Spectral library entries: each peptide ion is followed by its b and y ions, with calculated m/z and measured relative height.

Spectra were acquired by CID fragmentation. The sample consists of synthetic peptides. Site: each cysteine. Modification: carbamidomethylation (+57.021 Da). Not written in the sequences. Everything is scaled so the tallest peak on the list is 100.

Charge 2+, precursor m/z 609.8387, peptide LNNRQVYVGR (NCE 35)
    175.119: 8 <y1>
    228.134: 17 <b2>
    232.140: 21 <y2>
    331.209: 27 <y3>
    342.177: 13 <b3>
    439.254: 16 <y7++>
    444.738: 7 <b7++>
    494.272: 79 <y4>
    496.275: 55 <y8++>
    498.278: 40 <b4>
    522.783: 6 <b9++>
    553.297: 21 <y9++>
    593.341: 100 <y5>
    626.337: 4 <b5>
    721.399: 96 <y6>
    725.405: 48 <b6>
    888.469: 71 <b7>
    987.537: 59 <b8>
    991.543: 24 <y8>
    1044.558: 48 <b9>

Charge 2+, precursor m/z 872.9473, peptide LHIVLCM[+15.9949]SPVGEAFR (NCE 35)
    251.150: 12 <b2>
    322.187: 6 <y2>
    364.234: 52 <b3>
    388.208: 5 <y7++>
    393.224: 19 <y3>
    442.230: 6 <b7++>
    463.303: 33 <b4>
    505.242: 4 <y9++>
    522.267: 10 <y4>
    534.272: 3 <b9++>
    576.387: 44 <b5>
    579.289: 41 <y5>
    585.258: 7 <y10++>
    612.317: 8 <b11++>
    678.357: 9 <y6>
    691.334: 11 <y12++>
    712.357: 8 <b13++>
    736.417: 28 <b6>
    747.876: 20 <y13++>
    775.410: 54 <y7>
    785.891: 14 <b14++>
    816.405: 37 <y14++>
    862.442: 42 <y8>
    883.453: 16 <b7>
    970.485: 28 <b8>
    1009.477: 37 <y9>
    1067.538: 2 <b9>
    1166.606: 28 <b10>
    1169.508: 100 <y10>
    1223.628: 5 <b11>
    1282.592: 77 <y11>
    1352.670: 22 <b12>
    1381.660: 56 <y12>
    1423.707: 8 <b13>
    1494.744: 44 <y13>
    1570.776: 23 <b14>
    1631.803: 1 <y14>

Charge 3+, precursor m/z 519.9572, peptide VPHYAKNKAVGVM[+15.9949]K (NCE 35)
    147.113: 1 <y1>
    197.112: 6 <y3++>
    197.128: 6 <b2>
    249.129: 1 <b4++>
    275.157: 1 <y5++>
    294.148: 3 <y2>
    334.187: 6 <b3>
    348.695: 1 <b6++>
    374.723: 6 <y7++>
    393.217: 1 <y3>
    431.744: 8 <y8++>
    450.238: 23 <y4>
    469.764: 21 <b8++>
    497.251: 11 <b4>
    505.283: 25 <b9++>
    531.310: 18 <y10++>
    549.307: 26 <y5>
    554.817: 8 <b10++>
    568.288: 4 <b5>
    583.327: 2 <b11++>
    612.842: 64 <y11++>
    620.344: 35 <y6>
    632.862: 5 <b12++>
    681.372: 100 <y12++>
    696.383: 5 <b6>
    706.379: 15 <b13++>
    729.898: 13 <y13++>
    748.439: 4 <y7>
    810.426: 1 <b7>
    862.482: 2 <y8>
    938.521: 1 <b8>
    990.576: 1 <y9>
    1009.558: 1 <b9>
    1061.614: 1 <y10>
    1108.626: 1 <b10>
    1224.677: 1 <y11>

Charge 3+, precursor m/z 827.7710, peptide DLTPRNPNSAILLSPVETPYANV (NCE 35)
    232.129: 1 <y2>
    292.164: 1 <b5++>
    303.166: 1 <y3>
    330.166: 1 <b3>
    349.185: 1 <b6++>
    427.219: 1 <b4>
    466.230: 2 <y4>
    498.249: 3 <b9++>
    533.767: 6 <b10++>
    563.282: 9 <y5>
    583.320: 6 <b5>
    590.309: 33 <b11++>
    646.852: 41 <b12++>
    664.330: 9 <y6>
    697.363: 12 <b6>
    703.394: 83 <b13++>
    746.910: 100 <b14++>
    793.373: 9 <y7>
    794.416: 8 <b7>
    844.970: 3 <b16++>
    892.441: 2 <y8>
    908.458: 3 <b8>
    909.491: 17 <b17++>
    960.015: 15 <b18++>
    989.494: 46 <y9>
    995.490: 4 <b9>
    1008.542: 4 <b19++>
    1028.047: 6 <y19++>
    1066.528: 6 <b10>
    1076.526: 48 <y10>
    1076.573: 48 <y20++>
    1090.073: 6 <b20++>
    1125.592: 32 <b21++>
    1127.097: 25 <y21++>
    1179.612: 9 <b11>
    1183.639: 17 <y22++>
    1189.610: 7 <y11>
    1292.696: 7 <b12>
    1302.694: 4 <y12>
    1405.780: 3 <b13>
    1415.778: 1 <y13>
    1486.815: 2 <y14>
    1492.812: 1 <b14>
    1688.933: 1 <b16>

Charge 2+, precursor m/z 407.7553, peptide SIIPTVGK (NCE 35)
    147.113: 1 <y1>
    201.123: 41 <b2>
    204.134: 1 <y2>
    251.155: 1 <y5++>
    303.203: 1 <y3>
    307.697: 10 <y6++>
    314.207: 28 <b3>
    364.239: 1 <y7++>
    501.303: 63 <y5>
    512.308: 1 <b5>
    611.376: 1 <b6>
    614.387: 100 <y6>
    668.398: 1 <b7>
    727.471: 1 <y7>

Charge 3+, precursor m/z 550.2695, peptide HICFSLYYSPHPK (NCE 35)
    191.116: 1 <y3++>
    206.094: 1 <b3++>
    239.642: 1 <y4++>
    244.166: 16 <y2>
    251.150: 7 <b2>
    279.628: 1 <b4++>
    283.158: 4 <y5++>
    323.144: 9 <b5++>
    364.690: 18 <y6++>
    379.686: 2 <b6++>
    381.224: 8 <y3>
    411.181: 3 <b3>
    446.222: 37 <y7++>
    461.218: 14 <b7++>
    478.277: 38 <y4>
    502.764: 10 <y8++>
    558.249: 6 <b4>
    565.309: 54 <y5>
    586.266: 9 <b9++>
    619.814: 1 <y10++>
    634.792: 1 <b10++>
    645.281: 21 <b5>
    699.829: 9 <y11++>
    703.322: 28 <b11++>
    728.373: 100 <y6>
    751.848: 3 <b12++>
    756.371: 10 <y12++>
    758.365: 91 <b6>
    891.436: 34 <y7>
    921.429: 47 <b7>
    1004.520: 3 <y8>
    1084.492: 4 <b8>
    1091.552: 1 <y9>
    1171.524: 1 <b9>
    1238.620: 1 <y10>
    1268.577: 1 <b10>

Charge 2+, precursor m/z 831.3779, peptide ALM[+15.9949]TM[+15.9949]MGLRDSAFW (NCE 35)
    332.164: 1 <b3>
    352.166: 29 <y2>
    423.203: 3 <y3>
    433.212: 1 <b4>
    476.238: 1 <y8++>
    510.235: 5 <y4>
    519.251: 2 <b9++>
    541.758: 1 <y9++>
    576.764: 2 <b10++>
    580.247: 5 <b5>
    615.276: 4 <y10++>
    620.280: 4 <b11++>
    625.262: 5 <y5>
    655.799: 41 <b12++>
    665.800: 3 <y11++>
    711.287: 13 <b6>
    729.333: 100 <b13++>
    739.317: 11 <y12++>
    768.309: 3 <b7>
    781.363: 23 <y6>
    881.393: 9 <b8>
    894.447: 4 <y7>
    951.468: 14 <y8>
    1037.494: 14 <b9>
    1082.509: 11 <y9>
    1152.521: 7 <b10>
    1229.544: 3 <y10>
    1239.553: 13 <b11>
    1310.590: 66 <b12>
    1330.592: 6 <y11>
    1457.659: 9 <b13>
    1477.627: 1 <y12>